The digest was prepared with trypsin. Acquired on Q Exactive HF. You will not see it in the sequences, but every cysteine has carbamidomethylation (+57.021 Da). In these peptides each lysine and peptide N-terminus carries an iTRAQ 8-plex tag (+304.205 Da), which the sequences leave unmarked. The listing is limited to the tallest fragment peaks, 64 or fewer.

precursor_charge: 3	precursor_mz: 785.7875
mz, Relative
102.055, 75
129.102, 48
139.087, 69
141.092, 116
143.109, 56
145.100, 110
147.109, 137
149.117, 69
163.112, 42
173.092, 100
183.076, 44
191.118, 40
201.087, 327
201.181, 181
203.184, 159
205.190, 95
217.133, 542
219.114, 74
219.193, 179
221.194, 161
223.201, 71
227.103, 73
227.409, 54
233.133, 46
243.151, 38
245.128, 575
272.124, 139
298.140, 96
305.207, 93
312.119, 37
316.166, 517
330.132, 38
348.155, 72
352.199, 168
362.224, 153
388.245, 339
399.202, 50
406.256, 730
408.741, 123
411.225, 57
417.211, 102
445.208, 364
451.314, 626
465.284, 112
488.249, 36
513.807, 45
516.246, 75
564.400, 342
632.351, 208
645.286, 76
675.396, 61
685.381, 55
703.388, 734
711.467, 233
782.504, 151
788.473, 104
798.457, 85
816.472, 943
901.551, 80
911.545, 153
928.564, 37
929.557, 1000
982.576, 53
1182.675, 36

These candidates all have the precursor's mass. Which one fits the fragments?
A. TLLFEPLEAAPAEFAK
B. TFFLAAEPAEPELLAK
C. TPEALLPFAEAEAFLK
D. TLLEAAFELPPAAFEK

C, sequence TPEALLPFAEAEAFLK. A count of matched b and y ions gives 3 for A, 2 for B, 11 for C and 3 for D.

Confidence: confident
Peak annotations:
* 929.557 = b6
* 816.472 = b5
* 703.388 = b4
* 406.256 = b1
* 451.314 = y1
* 245.128 = int. PF
* 217.133 = int. PF-CO
* 316.166 = int. PFA
* 445.208 = int. PFAE
* 564.400 = y2
* 201.087 = int. EA
* 711.467 = y3
* 632.351 = b3
* 911.545 = y5
* 782.504 = y4
* 272.124 = int. AEA
* 788.473 = a5
* 173.092 = int. EA-CO
* 298.140 = int. PEA
* 798.457 = b5-H2O
* 645.286 = int. PFAEAE
* 516.246 = int. PFAEA
* 102.055 = imm E
* 219.114 = int. FA
* 227.103 = int. PE
* 348.155 = int. FAE
* 675.396 = a4
* 685.381 = b4-H2O
* 982.576 = y6
* 183.076 = int. EA-H2O
* 191.118 = int. FA-CO